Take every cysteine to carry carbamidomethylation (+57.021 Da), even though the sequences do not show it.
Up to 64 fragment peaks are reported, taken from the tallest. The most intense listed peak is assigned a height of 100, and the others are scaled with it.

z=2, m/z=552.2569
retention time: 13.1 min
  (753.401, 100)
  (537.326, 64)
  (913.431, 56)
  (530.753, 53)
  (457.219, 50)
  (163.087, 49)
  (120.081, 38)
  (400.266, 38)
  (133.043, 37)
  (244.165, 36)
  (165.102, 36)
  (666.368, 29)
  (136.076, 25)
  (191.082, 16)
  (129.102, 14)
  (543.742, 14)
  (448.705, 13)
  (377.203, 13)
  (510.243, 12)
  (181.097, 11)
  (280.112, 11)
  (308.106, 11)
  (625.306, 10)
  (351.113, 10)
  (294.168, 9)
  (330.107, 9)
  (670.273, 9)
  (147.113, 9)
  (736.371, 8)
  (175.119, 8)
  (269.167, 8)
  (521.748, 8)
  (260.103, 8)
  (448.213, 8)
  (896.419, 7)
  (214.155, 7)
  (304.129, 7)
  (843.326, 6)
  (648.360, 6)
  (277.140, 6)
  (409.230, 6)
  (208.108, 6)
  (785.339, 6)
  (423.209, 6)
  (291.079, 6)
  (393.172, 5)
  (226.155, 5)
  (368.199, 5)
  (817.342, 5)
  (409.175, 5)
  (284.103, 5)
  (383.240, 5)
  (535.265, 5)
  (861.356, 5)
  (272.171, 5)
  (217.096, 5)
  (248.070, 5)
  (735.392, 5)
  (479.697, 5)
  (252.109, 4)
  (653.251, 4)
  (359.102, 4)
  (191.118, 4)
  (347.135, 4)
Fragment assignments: 120.081: immonium F | 129.102: y1-H2O+ | 133.043: immonium C(cam) | 147.113: y1+ | 163.087: a1+ | 191.082: b1+ | 226.155: y2-H2O+ | 244.165: y2+ | 248.070: int(CS) | 269.167: y4++ | 294.168: int(HR) | 351.113: b2+ | 368.199: y6-H2O++ | 377.203: y6++ | 383.240: y3-NH3+ | 400.266: y3+ | 423.209: int(EHR) | 448.213: y7-H2O++ | 448.705: y7-NH3++ | 457.219: y7++ | 510.243: int(SEHR) | 537.326: y4+ | 543.742: precursor-NH3++ | 648.360: y5-H2O+ | 666.368: y5+ | 735.392: y6-H2O+ | 736.371: y6-NH3+ | 753.401: y6+ | 843.326: b6-NH3+ | 913.431: y7+
Candidate: [Carbamyl]-FCSEHRPK
Match confidence: 99%
Precursor error: +1.3 ppm; Explained intensity: 68%; Backbone bonds with an ion: 7 of 7; Measured neutral mass: 1102.499 Da

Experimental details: The sample was obtained from Homo sapiens. Conditions of this sample: clinical group: histologically normal; time: adult; material: monocytes; extract: basic reversed-phase peptide fractionation; method: basic reversed-phase fractionation, LTQ Orbitrap Elite; fraction: 14. Fragmentation method: HCD.